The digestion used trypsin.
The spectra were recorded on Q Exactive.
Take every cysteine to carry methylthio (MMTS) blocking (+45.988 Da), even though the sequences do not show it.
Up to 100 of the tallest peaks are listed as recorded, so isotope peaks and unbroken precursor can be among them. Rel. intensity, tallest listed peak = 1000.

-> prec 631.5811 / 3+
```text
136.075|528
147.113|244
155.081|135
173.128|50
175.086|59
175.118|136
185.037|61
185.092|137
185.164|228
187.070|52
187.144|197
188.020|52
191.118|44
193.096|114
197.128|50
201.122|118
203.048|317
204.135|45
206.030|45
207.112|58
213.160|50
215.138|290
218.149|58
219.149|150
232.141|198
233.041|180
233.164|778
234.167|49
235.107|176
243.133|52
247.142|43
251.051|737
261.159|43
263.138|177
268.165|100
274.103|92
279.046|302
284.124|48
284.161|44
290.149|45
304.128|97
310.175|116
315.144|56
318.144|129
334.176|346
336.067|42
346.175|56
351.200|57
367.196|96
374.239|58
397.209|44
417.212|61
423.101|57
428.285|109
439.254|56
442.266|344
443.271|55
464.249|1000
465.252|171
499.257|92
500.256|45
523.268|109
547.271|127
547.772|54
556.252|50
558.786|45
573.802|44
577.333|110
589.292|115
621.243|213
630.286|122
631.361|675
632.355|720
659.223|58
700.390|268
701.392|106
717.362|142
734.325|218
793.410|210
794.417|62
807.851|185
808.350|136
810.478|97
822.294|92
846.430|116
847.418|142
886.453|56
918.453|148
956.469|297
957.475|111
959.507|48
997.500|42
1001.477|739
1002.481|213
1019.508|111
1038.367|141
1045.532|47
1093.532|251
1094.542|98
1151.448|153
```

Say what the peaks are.
147.113: y1 +K, 310.175: y2 +Y, 367.196: y3 +G, 464.249: y4 +P, 577.333: y5 +I, 793.410: y7 +SE, 397.209: y7^2+, 956.469: y8 +Y, 1093.532: y9 +H, 547.271: y9^2+, 807.851: y14^2+, 279.046: b2 +CE, 423.101: b4 +SG, 251.051: a2, 268.165: internal-IPG, 274.103: internal-ESG, 318.144: internal-PGY, 336.067: internal-GEC, 136.075: Y immonium, 465.252: y4 isotope, 547.772: y9^2+ isotope, 794.417: y7 isotope, 808.350: y14^2+ isotope, 957.475: y8 isotope, 1094.542: y9 isotope

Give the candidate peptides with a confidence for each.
{"CESGECVHYSEIPGYK": "firm"}

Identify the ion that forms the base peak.
m/z 464.249 = y4; the last 4 residues (PGYK), charge 1+.